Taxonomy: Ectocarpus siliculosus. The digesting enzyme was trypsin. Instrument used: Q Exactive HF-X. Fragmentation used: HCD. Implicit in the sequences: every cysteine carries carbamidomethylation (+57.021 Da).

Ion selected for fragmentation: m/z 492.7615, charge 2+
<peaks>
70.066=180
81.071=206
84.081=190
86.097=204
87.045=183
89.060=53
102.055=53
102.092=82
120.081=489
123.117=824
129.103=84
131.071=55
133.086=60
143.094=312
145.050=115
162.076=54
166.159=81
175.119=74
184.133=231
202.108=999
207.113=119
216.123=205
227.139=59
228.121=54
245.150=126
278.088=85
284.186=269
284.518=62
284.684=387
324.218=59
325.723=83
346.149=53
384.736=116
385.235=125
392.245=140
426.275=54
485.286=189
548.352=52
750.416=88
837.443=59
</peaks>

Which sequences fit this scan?
FSSDLFIR [99%]

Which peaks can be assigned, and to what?
120.08 (immonium F), 86.10 (immonium L/I), 207.11 (a2), 750.42 (y6), 175.12 (y1), 837.44 (y7), 548.35 (y4)

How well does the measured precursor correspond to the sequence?
Using the theoretical m/z of 492.7611, one obtains an error of +0.8 ppm.

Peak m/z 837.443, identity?
The peak at m/z 837.443 belongs to y7, i.e. the last 7 residues (SSDLFIR), charge 1+.

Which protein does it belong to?
UBA domain-containing protein (Esi_0488_0002, D7G2U2), residues 728 to 735.

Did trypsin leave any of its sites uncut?
No, none.